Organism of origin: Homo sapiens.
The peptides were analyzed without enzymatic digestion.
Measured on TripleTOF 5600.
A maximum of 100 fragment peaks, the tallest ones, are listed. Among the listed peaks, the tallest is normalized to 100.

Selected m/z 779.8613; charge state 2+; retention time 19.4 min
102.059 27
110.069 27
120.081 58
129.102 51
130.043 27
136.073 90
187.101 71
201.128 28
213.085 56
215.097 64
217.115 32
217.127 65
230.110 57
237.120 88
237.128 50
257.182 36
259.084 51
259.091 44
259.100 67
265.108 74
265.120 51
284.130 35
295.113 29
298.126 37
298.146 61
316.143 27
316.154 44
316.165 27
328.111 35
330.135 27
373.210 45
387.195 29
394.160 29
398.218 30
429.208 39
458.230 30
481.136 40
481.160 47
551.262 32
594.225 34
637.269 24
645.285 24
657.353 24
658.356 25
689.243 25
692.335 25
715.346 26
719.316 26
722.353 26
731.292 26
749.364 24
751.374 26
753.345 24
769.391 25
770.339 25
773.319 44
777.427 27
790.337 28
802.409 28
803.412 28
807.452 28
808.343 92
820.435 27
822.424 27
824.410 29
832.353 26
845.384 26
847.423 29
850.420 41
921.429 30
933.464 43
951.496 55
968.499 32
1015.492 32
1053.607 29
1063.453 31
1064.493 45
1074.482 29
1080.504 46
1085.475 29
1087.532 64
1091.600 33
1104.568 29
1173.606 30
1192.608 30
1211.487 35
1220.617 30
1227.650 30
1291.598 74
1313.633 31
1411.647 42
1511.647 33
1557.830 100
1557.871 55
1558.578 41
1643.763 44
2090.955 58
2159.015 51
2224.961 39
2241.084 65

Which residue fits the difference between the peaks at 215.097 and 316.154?
Here the gap is 101.057, a match for threonine (T) with its residue mass of 101.048.

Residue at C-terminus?
Glutamate, symbol E.

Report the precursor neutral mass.
(m/z − 1.00728) × 2 = 1557.708 Da.

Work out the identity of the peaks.
y6 at 751.37 | y7 at 822.42 | y9 at 1080.50 | y12²⁺ at 722.35 | b2 at 215.10 | b3 at 316.15 | b7 at 808.34 | b9 at 1064.49 | b12 at 1411.65 | y2-H2O at 259.09 | y3-H2O at 330.14 | y8-H2O at 933.46 | y9-NH3 at 1063.45 | b3-H2O at 298.15 | b6-H2O at 719.32 | b7-H2O at 790.34 | internal TYE at 394.16 | internal EEAK at 458.23 | E immonium at 102.06 | F immonium at 120.08 | Y immonium at 136.07

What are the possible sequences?
DVTYEEAKQFAEE, 99%